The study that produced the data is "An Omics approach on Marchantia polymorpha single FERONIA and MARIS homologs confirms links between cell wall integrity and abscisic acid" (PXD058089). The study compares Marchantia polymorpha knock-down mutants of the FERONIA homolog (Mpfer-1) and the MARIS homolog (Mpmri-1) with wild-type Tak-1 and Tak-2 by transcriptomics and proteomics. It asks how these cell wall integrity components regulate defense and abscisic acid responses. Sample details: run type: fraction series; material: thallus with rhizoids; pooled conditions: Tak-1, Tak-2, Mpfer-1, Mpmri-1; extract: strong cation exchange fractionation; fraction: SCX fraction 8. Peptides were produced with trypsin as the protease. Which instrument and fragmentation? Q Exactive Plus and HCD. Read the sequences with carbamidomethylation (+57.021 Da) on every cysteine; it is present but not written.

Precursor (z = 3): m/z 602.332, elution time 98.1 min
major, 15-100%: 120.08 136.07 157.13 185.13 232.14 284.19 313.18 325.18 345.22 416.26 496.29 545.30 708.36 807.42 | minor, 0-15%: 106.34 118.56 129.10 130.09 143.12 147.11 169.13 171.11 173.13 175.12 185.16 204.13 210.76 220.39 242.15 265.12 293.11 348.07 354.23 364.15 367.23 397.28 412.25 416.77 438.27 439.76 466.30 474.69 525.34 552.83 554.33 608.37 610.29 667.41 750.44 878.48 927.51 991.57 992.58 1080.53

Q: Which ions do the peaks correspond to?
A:
mz,ion
136.07,Imm-Y
143.12,internal-AV-CO
157.13,a2
171.11,internal-AV
175.12,y1
185.13,b2
232.14,y2
242.15,internal-LQ
265.12,internal-YE-CO
284.19,b3
293.11,internal-YE
345.22,y3
364.15,internal-YEA
397.28,b4
416.26,y4
525.34,b5
545.30,y5
608.37,b6-H2O
708.36,y6
807.42,y7
927.51,b9
1080.53,y10

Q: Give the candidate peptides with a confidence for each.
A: LAVLQTVSDAVYEAIGR
Est. probability: 99%
Lower-ranked matches: none found

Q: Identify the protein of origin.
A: Uncharacterized protein (Mp_3g19350, A0AAF6B2I9), residues 204 to 220 (not unique: other genes encoding it, 1).